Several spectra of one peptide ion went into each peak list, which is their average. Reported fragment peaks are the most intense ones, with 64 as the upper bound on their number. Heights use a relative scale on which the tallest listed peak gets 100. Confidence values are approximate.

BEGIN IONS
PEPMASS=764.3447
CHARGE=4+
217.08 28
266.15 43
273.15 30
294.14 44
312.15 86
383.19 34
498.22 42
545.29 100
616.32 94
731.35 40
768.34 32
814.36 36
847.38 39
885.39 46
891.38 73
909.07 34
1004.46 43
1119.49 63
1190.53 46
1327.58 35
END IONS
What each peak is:
545.29: y5
273.15: y5++
616.32: y6
731.35: y7
891.38: y8
1004.46: y9
1119.49: y10
1190.53: y11
1327.58: y12
885.39: y23+++
909.07: y24+++
217.08: b2
312.15: b3-H2O
383.19: b4-H2O
498.22: b5-H2O
Proposed sequence: ESLADVSDSERYVFEHADIC[+57.0215]DAPAMAR (90%)
Mods: carbamidomethylation on C20
Elemental formula: C128H196N36O47S2
Calculated monoisotopic mass: 3053.3495 Da
Share of listed intensity explained: 80%
Protein match: dTDP-glucose 4,6-dehydratase 1 (rfbB, P37759)
Location: 41-67
Order not fixed by the main ion series: E1-S2, D5-E15, P23-R27

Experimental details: organism=Escherichia coli. Spectra were acquired by HCD fragmentation.